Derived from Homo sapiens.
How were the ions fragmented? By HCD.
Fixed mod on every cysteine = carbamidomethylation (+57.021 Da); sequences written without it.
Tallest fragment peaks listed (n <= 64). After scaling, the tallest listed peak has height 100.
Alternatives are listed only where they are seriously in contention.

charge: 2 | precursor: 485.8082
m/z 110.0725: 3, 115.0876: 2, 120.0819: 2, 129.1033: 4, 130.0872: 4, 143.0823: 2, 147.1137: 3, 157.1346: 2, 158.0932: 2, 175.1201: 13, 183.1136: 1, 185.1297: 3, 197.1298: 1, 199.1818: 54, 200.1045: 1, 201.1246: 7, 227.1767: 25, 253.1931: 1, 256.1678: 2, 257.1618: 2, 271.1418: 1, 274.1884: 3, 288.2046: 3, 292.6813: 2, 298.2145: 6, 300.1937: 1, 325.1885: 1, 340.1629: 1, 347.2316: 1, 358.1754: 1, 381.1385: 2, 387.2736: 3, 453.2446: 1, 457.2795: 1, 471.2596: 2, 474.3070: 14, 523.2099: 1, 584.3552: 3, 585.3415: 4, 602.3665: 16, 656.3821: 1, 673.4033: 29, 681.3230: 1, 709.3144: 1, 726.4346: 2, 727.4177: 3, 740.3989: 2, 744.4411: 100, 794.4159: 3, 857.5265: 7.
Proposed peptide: LLAAQSLVR 99%
Mods: none
Elemental formula: C43H79N13O12
Error: +4.9 ppm
Matched intensity: 89%
Backbone bonds with an ion: 8 of 8
From protein: Huntingtin-interacting protein 1-related protein (HIP1R, O75146)
Residues: 570-578
Protein's organism: Homo sapiens
Neutral mass: 969.602 Da
Fragment annotation: 115.0876 -> internal AA-CO, 143.0823 -> internal AA, 157.1346 -> internal LA-CO, 158.0932 -> y1-NH3, 175.1201 -> y1, 183.1136 -> internal SL-H2O, 185.1297 -> internal LA, 199.1818 -> a2, 200.1045 -> internal AQ, 201.1246 -> internal SL, 227.1767 -> b2, 256.1678 -> internal LAA, 257.1618 -> y2-NH3, 271.1418 -> internal AAQ, 274.1884 -> y2, 292.6813 -> y5-H2O++, 298.2145 -> b3, 300.1937 -> internal SLV, 358.1754 -> internal AAQS, 387.2736 -> y3, 457.2795 -> y4-NH3, 474.3070 -> y4, 584.3552 -> y5-H2O, 585.3415 -> y5-NH3, 602.3665 -> y5, 656.3821 -> y6-NH3, 673.4033 -> y6, 726.4346 -> y7-H2O, 727.4177 -> y7-NH3, 744.4411 -> y7, 857.5265 -> y8